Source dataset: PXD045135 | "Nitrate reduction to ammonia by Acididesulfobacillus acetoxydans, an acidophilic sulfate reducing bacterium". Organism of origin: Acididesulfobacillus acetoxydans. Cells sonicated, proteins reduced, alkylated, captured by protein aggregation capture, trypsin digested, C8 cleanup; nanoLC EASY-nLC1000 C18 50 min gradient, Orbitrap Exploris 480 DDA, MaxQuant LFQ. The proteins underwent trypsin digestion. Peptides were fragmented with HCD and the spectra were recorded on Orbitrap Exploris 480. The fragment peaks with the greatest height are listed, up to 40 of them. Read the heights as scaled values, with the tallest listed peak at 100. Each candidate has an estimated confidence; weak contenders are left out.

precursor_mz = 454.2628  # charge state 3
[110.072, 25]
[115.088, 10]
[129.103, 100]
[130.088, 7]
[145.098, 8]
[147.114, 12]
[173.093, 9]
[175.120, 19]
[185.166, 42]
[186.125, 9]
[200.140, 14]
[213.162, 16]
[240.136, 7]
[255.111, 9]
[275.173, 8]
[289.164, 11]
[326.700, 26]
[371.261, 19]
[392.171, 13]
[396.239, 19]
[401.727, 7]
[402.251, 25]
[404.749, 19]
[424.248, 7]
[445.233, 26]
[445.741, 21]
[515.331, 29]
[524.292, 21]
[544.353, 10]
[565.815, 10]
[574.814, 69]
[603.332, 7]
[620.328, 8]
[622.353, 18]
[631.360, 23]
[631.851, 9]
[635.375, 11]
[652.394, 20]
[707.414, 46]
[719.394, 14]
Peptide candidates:
- VLTAEKVEKTDK (99%)
Elemental formula: C59H105N15O21
Monoisotopic mass: 1359.7609 Da
Error: +4.1 ppm
Organism: Acididesulfobacillus acetoxydans
Stretches of unproven order: A4-E5, E8-D11
Annotation:
[110.072, 25] "?"
[115.088, 10] "?"
[129.103, 100] "y1-H2O"
[130.088, 7] "y1-NH3"
[145.098, 8] "?"
[147.114, 12] "y1"
[173.093, 9] "y3-H2O²⁺"
[175.120, 19] "?"
[185.166, 42] "a2"
[186.125, 9] "?"
[200.140, 14] "?"
[213.162, 16] "b2"
[240.136, 7] "?"
[255.111, 9] "?"
[275.173, 8] "?"
[289.164, 11] "?"
[326.700, 26] "?"
[371.261, 19] "?"
[392.171, 13] "?"
[396.239, 19] "?"
[401.727, 7] "?"
[402.251, 25] "?"
[404.749, 19] "?"
[424.248, 7] "y7²⁺"
[445.233, 26] "?"
[445.741, 21] "?"
[515.331, 29] "?"
[524.292, 21] "y9²⁺"
[544.353, 10] "?"
[565.815, 10] "y10-H2O²⁺"
[574.814, 69] "y10²⁺"
[603.332, 7] "?"
[620.328, 8] "y5"
[622.353, 18] "y11-H2O²⁺"
[631.360, 23] "y11²⁺"
[631.851, 9] "?"
[635.375, 11] "?"
[652.394, 20] "?"
[707.414, 46] "?"
[719.394, 14] "y6"